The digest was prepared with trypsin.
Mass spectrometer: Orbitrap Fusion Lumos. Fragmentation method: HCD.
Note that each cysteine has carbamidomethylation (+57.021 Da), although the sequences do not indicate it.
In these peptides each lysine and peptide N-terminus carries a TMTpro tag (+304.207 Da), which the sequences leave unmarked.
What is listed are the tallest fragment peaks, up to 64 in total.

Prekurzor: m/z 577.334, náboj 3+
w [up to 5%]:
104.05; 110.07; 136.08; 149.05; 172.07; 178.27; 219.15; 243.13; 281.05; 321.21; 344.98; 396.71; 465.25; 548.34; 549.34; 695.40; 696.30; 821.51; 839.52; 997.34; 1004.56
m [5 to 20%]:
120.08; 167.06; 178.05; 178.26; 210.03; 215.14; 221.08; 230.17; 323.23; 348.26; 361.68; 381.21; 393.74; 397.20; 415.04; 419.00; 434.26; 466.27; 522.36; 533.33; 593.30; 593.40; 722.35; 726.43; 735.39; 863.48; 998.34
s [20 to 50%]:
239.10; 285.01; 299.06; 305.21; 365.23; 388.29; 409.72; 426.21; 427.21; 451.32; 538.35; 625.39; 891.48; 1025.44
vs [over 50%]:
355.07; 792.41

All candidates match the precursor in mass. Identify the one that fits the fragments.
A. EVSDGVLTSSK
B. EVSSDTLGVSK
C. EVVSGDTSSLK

A

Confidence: confident
Peak annotations: whole tag = 305.21, b1 = 434.26, y1 = 451.32, b2 = 533.33, y2 = 538.35, y3 = 625.39, y4 = 726.43, b4 = 735.39, b5 = 792.41, y5-H2O = 821.51, y5 = 839.52, a6 = 863.48, b6 = 891.48, b7 = 1004.56